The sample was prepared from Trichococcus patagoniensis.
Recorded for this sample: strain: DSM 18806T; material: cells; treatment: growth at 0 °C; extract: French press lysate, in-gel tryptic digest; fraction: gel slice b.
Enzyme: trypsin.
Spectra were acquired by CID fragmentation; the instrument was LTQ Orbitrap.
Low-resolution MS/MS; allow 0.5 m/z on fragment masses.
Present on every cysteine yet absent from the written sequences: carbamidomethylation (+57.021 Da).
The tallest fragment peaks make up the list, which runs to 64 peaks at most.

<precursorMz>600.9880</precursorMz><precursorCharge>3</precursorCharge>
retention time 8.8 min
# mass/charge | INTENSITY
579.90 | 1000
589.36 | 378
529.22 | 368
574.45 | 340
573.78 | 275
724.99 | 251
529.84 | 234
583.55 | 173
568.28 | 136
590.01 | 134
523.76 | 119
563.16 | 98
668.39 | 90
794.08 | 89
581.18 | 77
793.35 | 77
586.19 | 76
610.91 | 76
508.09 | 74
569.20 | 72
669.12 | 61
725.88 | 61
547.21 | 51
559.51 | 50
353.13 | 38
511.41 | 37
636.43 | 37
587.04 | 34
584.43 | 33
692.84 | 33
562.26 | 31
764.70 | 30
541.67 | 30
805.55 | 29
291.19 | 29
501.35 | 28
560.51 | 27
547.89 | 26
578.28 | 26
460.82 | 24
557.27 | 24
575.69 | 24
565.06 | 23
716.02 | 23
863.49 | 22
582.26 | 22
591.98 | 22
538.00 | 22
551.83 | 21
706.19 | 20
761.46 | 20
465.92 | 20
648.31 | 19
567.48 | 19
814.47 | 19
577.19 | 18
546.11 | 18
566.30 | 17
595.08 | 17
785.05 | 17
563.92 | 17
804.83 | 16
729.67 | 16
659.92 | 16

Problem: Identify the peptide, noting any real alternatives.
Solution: NTHIDKATGNTM(ox)KVVR
Posterior probability: 0.99
Not ruled out: none in contention

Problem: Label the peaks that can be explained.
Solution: 353.13 [b3], 501.35 [y4], 511.41 [y9^2+], 529.22 [y14^3+], 563.16 [b5-H2O or y15^3+], 568.28 [b11-H2O^2+], 581.18 [b5], 582.26 [b5 iso1], 610.91 [y11^2+], 668.39 [y12^2+], 724.99 [y13^2+]